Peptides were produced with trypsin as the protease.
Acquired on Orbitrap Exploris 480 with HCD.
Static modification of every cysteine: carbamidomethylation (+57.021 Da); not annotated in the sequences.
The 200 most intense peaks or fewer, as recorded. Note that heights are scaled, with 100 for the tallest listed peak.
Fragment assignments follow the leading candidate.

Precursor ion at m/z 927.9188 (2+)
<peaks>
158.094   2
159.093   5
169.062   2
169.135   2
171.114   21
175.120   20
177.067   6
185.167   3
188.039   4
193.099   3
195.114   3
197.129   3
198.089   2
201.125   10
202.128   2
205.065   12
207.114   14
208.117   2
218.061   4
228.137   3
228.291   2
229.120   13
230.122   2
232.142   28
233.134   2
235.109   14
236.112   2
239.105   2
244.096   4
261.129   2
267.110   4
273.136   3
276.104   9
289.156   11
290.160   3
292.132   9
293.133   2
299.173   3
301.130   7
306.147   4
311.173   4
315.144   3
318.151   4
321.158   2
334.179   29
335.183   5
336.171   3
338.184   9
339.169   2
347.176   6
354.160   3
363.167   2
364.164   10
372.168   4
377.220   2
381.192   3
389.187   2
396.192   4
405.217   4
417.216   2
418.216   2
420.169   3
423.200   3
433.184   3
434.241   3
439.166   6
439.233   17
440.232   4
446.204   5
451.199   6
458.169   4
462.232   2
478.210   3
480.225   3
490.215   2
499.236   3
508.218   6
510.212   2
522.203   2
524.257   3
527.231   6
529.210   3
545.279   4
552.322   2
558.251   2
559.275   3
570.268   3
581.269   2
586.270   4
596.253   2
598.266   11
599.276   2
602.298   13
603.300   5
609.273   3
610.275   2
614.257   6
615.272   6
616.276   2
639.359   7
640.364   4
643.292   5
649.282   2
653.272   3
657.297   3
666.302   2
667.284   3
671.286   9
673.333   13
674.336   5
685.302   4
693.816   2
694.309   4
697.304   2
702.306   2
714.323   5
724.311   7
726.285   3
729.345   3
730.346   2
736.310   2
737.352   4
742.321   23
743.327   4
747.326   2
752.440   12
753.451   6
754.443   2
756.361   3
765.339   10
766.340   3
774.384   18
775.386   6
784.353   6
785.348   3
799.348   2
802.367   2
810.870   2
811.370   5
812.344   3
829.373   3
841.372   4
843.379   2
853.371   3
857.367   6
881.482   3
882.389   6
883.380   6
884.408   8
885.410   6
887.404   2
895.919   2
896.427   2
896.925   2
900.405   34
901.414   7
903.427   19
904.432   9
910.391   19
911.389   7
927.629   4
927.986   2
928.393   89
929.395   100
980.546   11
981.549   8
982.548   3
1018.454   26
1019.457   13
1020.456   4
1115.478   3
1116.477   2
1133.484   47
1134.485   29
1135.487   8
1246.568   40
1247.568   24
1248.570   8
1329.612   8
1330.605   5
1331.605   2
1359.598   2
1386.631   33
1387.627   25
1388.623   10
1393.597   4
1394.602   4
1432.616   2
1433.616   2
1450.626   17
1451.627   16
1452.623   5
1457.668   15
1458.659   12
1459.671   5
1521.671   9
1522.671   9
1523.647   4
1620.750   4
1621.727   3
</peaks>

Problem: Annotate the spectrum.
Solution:
m/z 158.094: y1-NH3
m/z 171.114: b2
m/z 175.120: y1
m/z 276.104: int AGM(ox)
m/z 292.132: int YAG
m/z 293.133: int YAG 13C
m/z 306.147: int AYA
m/z 318.151: int GM(ox)L
m/z 321.158: y2-NH3
m/z 334.179: b3
m/z 335.183: b3 13C
m/z 338.184: y2
m/z 363.167: int AYAG
m/z 377.220: a4
m/z 389.187: int AGM(ox)L
m/z 405.217: b4
m/z 439.166: int YAGM(ox)
m/z 439.233: y3
m/z 545.279: b6-CH4SO
m/z 602.298: y4
m/z 603.300: y4 13C
m/z 609.273: b6
m/z 610.275: b6 13C
m/z 615.272: y10-NH3++
m/z 673.333: y5
m/z 674.336: y5 13C
m/z 697.304: y11++
m/z 774.384: y6
m/z 775.386: y6 13C
m/z 895.919: parent-CH4SO++
m/z 896.427: parent-CH4SO++ 13C
m/z 896.925: parent-CH4SO++ 13C2
m/z 903.427: y7
m/z 904.432: y7 13C
m/z 1018.454: y8
m/z 1019.457: y8 13C
m/z 1020.456: y8 13C2
m/z 1115.478: y9-H2O
m/z 1116.477: y9-H2O 13C
m/z 1133.484: y9
m/z 1134.485: y9 13C
m/z 1135.487: y9 13C2
m/z 1246.568: y10
m/z 1247.568: y10 13C
m/z 1248.570: y10 13C2
m/z 1329.612: y11-CH4SO
m/z 1330.605: y11-CH4SO 13C
m/z 1331.605: y11-CH4SO 13C2
m/z 1386.631: y12-CH4SO
m/z 1387.627: y12-CH4SO 13C
m/z 1388.623: y12-CH4SO 13C2
m/z 1393.597: y11
m/z 1394.602: y11 13C
m/z 1432.616: y12-H2O
m/z 1433.616: y12-H2O 13C
m/z 1450.626: y12
m/z 1451.627: y12 13C
m/z 1452.623: y12 13C2
m/z 1457.668: y13-CH4SO
m/z 1458.659: y13-CH4SO 13C
m/z 1459.671: y13-CH4SO 13C2
m/z 1521.671: y13
m/z 1522.671: y13 13C

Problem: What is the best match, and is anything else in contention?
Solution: VAYAGM(ox)LDDETAYTYR
Assignment confidence: secure